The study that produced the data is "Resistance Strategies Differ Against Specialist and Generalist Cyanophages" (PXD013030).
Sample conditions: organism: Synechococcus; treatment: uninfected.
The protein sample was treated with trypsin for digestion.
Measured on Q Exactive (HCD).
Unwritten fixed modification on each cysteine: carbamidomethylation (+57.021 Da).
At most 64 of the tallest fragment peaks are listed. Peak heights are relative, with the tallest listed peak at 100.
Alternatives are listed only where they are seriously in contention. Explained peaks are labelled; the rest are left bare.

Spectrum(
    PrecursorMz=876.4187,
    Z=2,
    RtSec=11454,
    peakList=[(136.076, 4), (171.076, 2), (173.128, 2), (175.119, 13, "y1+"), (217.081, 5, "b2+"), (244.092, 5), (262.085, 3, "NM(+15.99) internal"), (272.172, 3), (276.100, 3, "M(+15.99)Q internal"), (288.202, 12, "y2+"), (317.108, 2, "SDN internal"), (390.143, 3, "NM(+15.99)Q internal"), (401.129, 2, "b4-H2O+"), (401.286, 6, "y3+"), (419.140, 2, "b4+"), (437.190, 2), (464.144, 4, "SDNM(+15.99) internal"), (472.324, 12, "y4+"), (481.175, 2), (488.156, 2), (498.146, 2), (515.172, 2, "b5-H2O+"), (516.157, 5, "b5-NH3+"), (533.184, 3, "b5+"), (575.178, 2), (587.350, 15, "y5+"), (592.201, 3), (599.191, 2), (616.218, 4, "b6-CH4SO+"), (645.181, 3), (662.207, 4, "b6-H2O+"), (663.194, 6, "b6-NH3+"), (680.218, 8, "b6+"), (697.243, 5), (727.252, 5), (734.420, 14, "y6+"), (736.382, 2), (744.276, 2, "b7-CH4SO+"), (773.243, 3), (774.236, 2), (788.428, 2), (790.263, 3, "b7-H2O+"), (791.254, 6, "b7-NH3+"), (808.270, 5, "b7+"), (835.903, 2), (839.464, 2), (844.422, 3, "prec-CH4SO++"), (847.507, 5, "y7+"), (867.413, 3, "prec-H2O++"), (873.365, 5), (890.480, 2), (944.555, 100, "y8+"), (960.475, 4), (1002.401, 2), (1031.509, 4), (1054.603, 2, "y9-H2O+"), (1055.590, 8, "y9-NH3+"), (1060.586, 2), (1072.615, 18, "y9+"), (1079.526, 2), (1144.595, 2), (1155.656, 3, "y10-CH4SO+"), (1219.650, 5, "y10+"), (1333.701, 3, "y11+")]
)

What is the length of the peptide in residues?
15 residues.

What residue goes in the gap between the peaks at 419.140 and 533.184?
The gap amounts to 114.044; the matching residue is asparagine (N) at residue mass 114.043.

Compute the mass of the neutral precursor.
In daltons, 1750.823, from (m/z − 1.00728) × 2.

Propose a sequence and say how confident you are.
TDSDNM(+15.99)QPLFDAILR, 99%